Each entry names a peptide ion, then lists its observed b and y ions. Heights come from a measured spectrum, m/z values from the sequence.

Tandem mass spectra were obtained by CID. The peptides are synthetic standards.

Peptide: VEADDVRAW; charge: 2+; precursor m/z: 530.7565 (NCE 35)
205.097   854 <y1>
229.118   3774 <b2>
276.134   566 <y2>
300.155   770 <b3>
381.182   58 <y6++>
415.182   641 <b4>
416.701   352 <y7++>
428.712   748 <b8++>
432.235   1597 <y3>
481.222   392 <y8++>
531.304   9 <y4>
629.278   474 <b6>
646.331   1113 <y5>
761.358   1831 <y6>
785.379   596 <b7>
832.395   10000 <y7>
856.416   1089 <b8>
961.437   470 <y8>

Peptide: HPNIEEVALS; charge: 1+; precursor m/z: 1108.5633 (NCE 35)
349.162   48 <b3>
389.239   18 <y4>
462.246   168 <b4>
518.282   41 <y5>
591.289   290 <b5>
647.325   97 <y6>
720.331   559 <b6>
760.409   129 <y7>
819.400   2573 <b7>
874.452   482 <y8>
890.437   3110 <b8>
971.504   1160 <y9>
1003.521   10000 <b9>

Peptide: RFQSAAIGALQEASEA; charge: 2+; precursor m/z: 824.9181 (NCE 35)
304.177   87 <b2>
306.130   29 <y3>
377.167   287 <y4>
416.227   130 <b8++>
432.235   495 <b3>
506.209   51 <y5>
508.288   35 <b10++>
519.267   417 <b4>
572.317   242 <b11++>
590.305   1421 <b5>
634.268   388 <y6>
636.838   1793 <b12++>
661.342   118 <b6>
672.357   300 <b13++>
715.873   229 <b14++>
747.352   173 <y7>
774.426   413 <b7>
780.394   10000 <b15++>
818.389   82 <y8>
831.447   2129 <b8>
875.411   97 <y9>
902.484   198 <b9>
988.495   71 <y10>
1015.568   305 <b10>
1059.532   977 <y11>
1130.569   318 <y12>
1143.627   126 <b11>
1217.601   281 <y13>
1272.670   2181 <b12>
1343.707   46 <b13>
1345.659   113 <y14>
1430.739   250 <b14>
1492.728   11 <y15>

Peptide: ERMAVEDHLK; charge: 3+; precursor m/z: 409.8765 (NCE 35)
147.113   625 <y1>
199.132   1205 <y3++>
209.099   609 <b3++>
244.618   644 <b4++>
256.645   2864 <y4++>
260.197   1470 <y2>
286.151   690 <b2>
294.152   821 <b5++>
321.166   1759 <y5++>
358.673   873 <b6++>
370.701   2505 <y6++>
397.256   3823 <y3>
416.187   209 <b7++>
417.191   814 <b3>
484.716   2375 <b8++>
488.229   9771 <b4>
512.283   5103 <y4>
541.258   2139 <b9++>
587.297   3774 <b5>
641.325   10000 <y5>
716.340   1060 <b6>
740.394   812 <y6>
811.431   68 <y7>
831.367   666 <b7>
968.425   122 <b8>

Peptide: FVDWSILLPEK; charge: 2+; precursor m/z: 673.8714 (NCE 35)
247.144   1094 <b2>
276.155   224 <y2>
300.192   41 <y5++>
356.734   27 <y6++>
362.171   1229 <b3>
373.208   8613 <y3>
400.250   41 <y7++>
486.292   10000 <y4>
493.289   47 <y8++>
548.250   1124 <b4>
550.803   392 <y9++>
599.376   3130 <y5>
600.337   1023 <y10++>
635.282   1091 <b5>
712.460   2036 <y6>
748.366   1208 <b6>
799.492   4360 <y7>
861.451   4978 <b7>
974.535   5156 <b8>
985.572   1667 <y8>
1071.587   82 <b9>
1100.599   6382 <y9>
1199.667   311 <y10>
1200.630   436 <b10>

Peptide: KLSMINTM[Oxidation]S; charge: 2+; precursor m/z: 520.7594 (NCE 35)
242.186   353 <b2>
253.085   381 <y2>
287.175   24 <b5++>
329.218   283 <b3>
344.197   41 <b6++>
354.133   714 <y3>
394.720   270 <b7++>
460.259   3518 <b4>
468.176   10000 <y4>
468.238   10000 <b8++>
573.343   3376 <b5>
581.260   704 <y5>
687.386   962 <b6>
712.300   480 <y6>
788.433   857 <b7>
799.332   536 <y7>
912.417   309 <y8>
935.469   666 <b8>

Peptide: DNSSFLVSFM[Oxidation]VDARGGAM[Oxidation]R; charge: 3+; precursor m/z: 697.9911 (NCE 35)
197.099   40 <y3++>
230.077   702 <b2>
254.121   97 <y5++>
317.109   575 <b3>
322.154   379 <y2>
332.171   229 <y6++>
367.690   609 <y7++>
393.191   233 <y3>
404.141   191 <b4>
425.203   529 <y8++>
450.213   249 <y4>
474.738   818 <y9++>
507.234   432 <y5>
548.255   1648 <y10++>
551.210   656 <b5>
621.790   2808 <y11++>
663.336   3005 <y6>
664.294   2249 <b6>
665.306   10000 <y12++>
714.840   7236 <y13++>
734.373   621 <y7>
763.362   1112 <b7>
771.382   7432 <y14++>
821.880   421 <b15++>
844.916   3032 <y15++>
849.400   194 <y8>
850.391   941 <b16++>
850.394   941 <b8>
888.432   4619 <y16++>
931.948   4744 <y17++>
948.468   973 <y9>
959.427   620 <b18++>
988.969   41 <y18++>
997.463   518 <b9>
1095.503   85 <y10>
1144.498   212 <b10>
1242.572   29 <y11>
1243.566   35 <b11>
1329.604   17 <y12>
1358.593   67 <b12>

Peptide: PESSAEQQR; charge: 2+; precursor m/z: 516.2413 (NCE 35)
175.119   462 <y1>
227.103   2295 <b2>
303.178   548 <y2>
314.135   912 <b3>
401.167   1205 <b4>
431.236   2471 <y3>
467.715   275 <y8++>
472.204   258 <b5>
560.279   1399 <y4>
601.246   164 <b6>
631.316   2195 <y5>
718.348   1035 <y6>
805.380   10000 <y7>
934.422   624 <y8>

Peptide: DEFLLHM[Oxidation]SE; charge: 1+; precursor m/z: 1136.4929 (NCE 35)
382.128   401 <y3>
392.145   570 <b3>
505.229   964 <b4>
519.187   5947 <y4>
618.313   1234 <b5>
632.271   2598 <y5>
745.355   1685 <y6>
755.372   9868 <b6>
892.423   3259 <y7>
902.408   10000 <b7>
989.440   4880 <b8>
1021.466   3396 <y8>

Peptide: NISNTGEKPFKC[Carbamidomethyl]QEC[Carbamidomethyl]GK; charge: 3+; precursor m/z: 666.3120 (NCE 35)
204.134   6 <y2>
228.134   287 <b2>
247.107   1 <y4++>
311.137   6 <y5++>
315.166   47 <b3>
364.165   112 <y3>
391.152   42 <y6++>
422.712   11 <b8++>
429.209   15 <b4>
455.199   46 <y7++>
471.238   45 <b9++>
493.208   34 <y4>
530.257   96 <b5>
577.260   225 <y9++>
587.278   33 <b6>
608.820   63 <b11++>
621.266   86 <y5>
641.308   632 <y10++>
688.835   31 <b12++>
705.829   47 <y11++>
716.321   58 <b7>
734.340   745 <y12++>
781.297   161 <y6>
784.863   674 <y13++>
817.386   103 <b14++>
841.885   1178 <y14++>
844.416   51 <b8>
885.401   10000 <y15++>
897.401   25 <b15++>
909.392   28 <y7>
925.912   38 <b16++>
941.469   33 <b9>
941.943   33 <y16++>
1056.460   16 <y8>
1088.537   24 <b10>
1153.513   105 <y9>
1216.632   16 <b11>
1281.608   15 <y10>
1410.650   1 <y11>
1467.672   3 <y12>
1568.720   2 <y13>